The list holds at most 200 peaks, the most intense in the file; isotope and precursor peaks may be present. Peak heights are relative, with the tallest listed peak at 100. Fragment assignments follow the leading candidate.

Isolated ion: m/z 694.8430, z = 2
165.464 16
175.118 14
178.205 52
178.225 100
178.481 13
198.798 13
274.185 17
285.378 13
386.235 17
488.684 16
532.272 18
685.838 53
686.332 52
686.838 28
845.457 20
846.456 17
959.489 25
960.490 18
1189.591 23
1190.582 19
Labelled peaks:
y1: 175.118
y2: 274.185
y4: 532.272
precursor-H2O++: 685.838
y6: 845.457
y6 13C: 846.456
y7: 959.489
y7 13C: 960.490
y9: 1189.591
Interpretation: QATENAK[GG]EEVR
Assignment confidence: secure
Mods: a diglycine remnant of ubiquitin on K7 | Calculated mass: 1387.6692 Da | Error: +1.6 ppm | Intensity explained: 38% | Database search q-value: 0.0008

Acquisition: Organism of origin: Homo sapiens. Conditions of this sample: strain: HEK293T; material: cells; genotype: mysterin ATPase mutant (K2426A/K2775A) overexpression; extract: K-ε-GG ubiquitin remnant peptide enrichment. The proteins had been digested by trypsin. Data were collected with HCD fragmentation on Orbitrap Fusion Lumos.